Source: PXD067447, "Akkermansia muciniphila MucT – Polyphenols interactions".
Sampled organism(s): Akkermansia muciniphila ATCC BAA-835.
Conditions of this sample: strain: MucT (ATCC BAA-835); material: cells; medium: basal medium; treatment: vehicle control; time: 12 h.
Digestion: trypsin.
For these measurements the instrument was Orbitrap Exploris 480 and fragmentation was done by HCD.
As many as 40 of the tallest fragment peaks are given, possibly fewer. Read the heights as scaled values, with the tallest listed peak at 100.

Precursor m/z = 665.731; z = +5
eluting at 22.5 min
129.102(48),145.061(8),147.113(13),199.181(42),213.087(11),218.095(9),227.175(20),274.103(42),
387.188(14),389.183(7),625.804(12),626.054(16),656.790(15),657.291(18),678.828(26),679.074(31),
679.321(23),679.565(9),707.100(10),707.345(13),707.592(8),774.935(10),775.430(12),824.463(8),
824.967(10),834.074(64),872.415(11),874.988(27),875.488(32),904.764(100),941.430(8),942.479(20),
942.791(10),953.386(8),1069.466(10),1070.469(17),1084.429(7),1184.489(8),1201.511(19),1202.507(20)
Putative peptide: ILSGELPDPDAVRPAEAEKEGASGESGTEREK, toss-up, 60% / anything else, toss-up, 40%
Matched peaks:
129.102 y1-H2O
147.113 y1
199.181 a2
227.175 b2
274.103 internal SGE
387.188 internal EKE
834.074 y24 3+
872.415 y25 3+
904.764 y26 3+